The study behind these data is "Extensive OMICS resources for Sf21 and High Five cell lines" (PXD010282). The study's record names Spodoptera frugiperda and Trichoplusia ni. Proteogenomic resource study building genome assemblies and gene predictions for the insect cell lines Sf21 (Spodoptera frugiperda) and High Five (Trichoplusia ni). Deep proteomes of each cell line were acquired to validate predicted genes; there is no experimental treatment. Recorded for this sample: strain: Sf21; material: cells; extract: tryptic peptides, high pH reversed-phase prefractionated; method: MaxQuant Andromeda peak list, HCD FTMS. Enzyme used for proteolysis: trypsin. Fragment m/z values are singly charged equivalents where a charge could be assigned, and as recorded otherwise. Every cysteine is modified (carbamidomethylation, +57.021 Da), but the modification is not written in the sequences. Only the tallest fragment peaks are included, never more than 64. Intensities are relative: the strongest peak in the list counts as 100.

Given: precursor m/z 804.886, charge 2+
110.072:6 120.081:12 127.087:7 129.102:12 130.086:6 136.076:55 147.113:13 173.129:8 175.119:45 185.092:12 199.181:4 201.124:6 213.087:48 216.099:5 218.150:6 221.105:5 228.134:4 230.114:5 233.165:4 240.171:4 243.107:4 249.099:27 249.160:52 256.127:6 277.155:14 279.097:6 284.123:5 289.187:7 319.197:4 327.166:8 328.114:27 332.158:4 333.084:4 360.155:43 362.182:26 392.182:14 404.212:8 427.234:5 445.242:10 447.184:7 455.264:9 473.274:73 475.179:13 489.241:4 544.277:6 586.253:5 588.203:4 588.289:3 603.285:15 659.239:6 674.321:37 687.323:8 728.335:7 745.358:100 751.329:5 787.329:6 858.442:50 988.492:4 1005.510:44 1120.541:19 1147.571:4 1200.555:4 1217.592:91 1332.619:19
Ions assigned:
  175.119 y1 +R
  603.285 y5
  674.321 y6 +A
  745.358 y7 +A
  858.442 y8 +I
  1005.510 y9 +F
  1217.592 y11 +PD
  1332.619 y12 +D
  277.155 b2 +IY
  392.182 b3 +D
  751.329 b6 +PDF
  1120.541 b10
  728.335 y7-NH3
  1200.555 y11-NH3
  586.253 b5-H2O
  249.160 a2
  185.092 DP-CO internal
  213.087 DP internal
  243.107 NQ internal
  279.097 YD internal
  328.114 DPD internal
  360.155 PDF internal
  475.179 DPDF internal
  544.277 PDFIA internal
  120.081 imm F
  136.076 imm Y
Peptide: IYDPDFIAANQADR, firm
PTMs: none | Bonds covered: 9 of 13 | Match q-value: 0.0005